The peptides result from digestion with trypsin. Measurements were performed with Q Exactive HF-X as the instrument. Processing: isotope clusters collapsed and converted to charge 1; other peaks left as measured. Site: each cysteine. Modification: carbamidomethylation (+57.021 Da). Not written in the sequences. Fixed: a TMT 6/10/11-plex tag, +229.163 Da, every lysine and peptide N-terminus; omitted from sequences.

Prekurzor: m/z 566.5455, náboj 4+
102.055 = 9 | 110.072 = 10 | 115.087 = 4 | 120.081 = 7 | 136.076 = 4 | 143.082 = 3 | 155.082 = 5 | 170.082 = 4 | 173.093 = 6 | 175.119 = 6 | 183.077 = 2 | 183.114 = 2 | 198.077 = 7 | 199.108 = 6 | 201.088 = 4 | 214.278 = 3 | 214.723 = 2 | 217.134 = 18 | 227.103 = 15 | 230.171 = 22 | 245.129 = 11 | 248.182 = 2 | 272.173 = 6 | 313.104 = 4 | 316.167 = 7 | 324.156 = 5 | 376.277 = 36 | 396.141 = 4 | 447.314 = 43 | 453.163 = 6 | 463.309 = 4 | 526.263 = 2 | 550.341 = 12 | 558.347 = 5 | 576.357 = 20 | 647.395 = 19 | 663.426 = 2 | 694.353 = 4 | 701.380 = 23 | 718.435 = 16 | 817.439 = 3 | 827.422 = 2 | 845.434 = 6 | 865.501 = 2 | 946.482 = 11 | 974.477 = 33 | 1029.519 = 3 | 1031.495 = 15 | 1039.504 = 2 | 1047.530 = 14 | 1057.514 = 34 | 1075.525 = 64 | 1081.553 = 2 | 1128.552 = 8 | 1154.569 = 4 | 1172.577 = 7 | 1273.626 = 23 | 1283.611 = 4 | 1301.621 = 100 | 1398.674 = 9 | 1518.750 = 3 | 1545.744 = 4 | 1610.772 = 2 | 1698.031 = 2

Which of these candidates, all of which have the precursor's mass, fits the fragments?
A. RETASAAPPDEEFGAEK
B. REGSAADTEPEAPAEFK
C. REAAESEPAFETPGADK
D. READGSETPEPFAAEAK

Choice D, READGSETPEPFAAEAK. Matched b and y fragment ions: 2 for A, 1 for B, 1 for C and 14 for D.

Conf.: 99%
Fragment ions:
1301.621,b10
1075.525,b8
447.314,y2
376.277,y1
1057.514,b8-H2O
974.477,b7
1273.626,a10
701.380,b4
230.171,tag ion
576.357,y3
647.395,y4
217.134,int PF-CO
718.435,y5
227.103,int PE
1047.530,a8
946.482,a7
245.129,int PF
1398.674,b11
102.055,immonium E
1172.577,b9
316.167,int PFA
120.081,immonium F
173.093,int EA-CO
199.108,int TP
845.434,b6
558.347,y3-H2O
324.156,int PEP
1154.569,b9-H2O
201.088,int EA
1545.744,b12
1283.611,b10-H2O
115.087,int AA-CO
143.082,int AA
817.439,a6
865.501,y6
183.077,int EA-H2O
827.422,b6-H2O